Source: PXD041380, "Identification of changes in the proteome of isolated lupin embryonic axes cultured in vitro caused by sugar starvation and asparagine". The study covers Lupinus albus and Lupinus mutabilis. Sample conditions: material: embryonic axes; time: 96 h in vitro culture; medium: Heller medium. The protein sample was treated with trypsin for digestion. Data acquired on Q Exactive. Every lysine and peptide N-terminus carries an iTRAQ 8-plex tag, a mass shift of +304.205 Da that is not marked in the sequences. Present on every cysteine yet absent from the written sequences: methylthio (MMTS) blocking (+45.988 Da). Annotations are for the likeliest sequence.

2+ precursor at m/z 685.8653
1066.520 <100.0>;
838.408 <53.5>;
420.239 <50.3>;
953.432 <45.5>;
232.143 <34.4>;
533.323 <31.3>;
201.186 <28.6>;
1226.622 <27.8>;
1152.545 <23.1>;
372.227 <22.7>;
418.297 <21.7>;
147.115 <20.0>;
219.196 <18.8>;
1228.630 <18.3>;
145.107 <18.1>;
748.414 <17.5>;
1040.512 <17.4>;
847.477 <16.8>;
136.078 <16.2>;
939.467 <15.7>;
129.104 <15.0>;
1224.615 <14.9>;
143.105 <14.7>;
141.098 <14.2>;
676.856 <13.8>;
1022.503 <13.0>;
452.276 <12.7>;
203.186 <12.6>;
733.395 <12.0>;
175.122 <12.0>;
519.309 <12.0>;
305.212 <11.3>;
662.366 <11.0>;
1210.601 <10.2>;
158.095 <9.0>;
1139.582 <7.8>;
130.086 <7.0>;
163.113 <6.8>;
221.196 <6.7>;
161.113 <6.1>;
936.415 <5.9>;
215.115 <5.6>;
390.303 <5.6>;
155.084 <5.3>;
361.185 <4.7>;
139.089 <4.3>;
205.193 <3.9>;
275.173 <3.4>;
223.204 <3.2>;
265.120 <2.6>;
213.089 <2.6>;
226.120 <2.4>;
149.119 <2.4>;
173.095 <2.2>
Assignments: 136.078 = Imm-Y, 158.095 = y1-NH3, 175.122 = y1, 215.115 = y2-NH3, 232.143 = y2, 305.212 = tag ion, 361.185 = y3, 390.303 = a1, 418.297 = b1, 533.323 = b2, 676.856 = precursor-H2O++, 748.414 = b4, 838.408 = y7, 847.477 = b5, 936.415 = y8-NH3, 953.432 = y8, 1139.582 = b7
Best match: LDTNVYEGR
Match confidence: 99%
Modifications: only the fixed ones
Formula: C52[13C]7H95N16[15N]O20
Calculated monoisotopic mass: 1369.7144 Da
Explained intensity: 36%
Neutral mass: 1369.716 Da
Order not fixed by the main ion series: T3-N4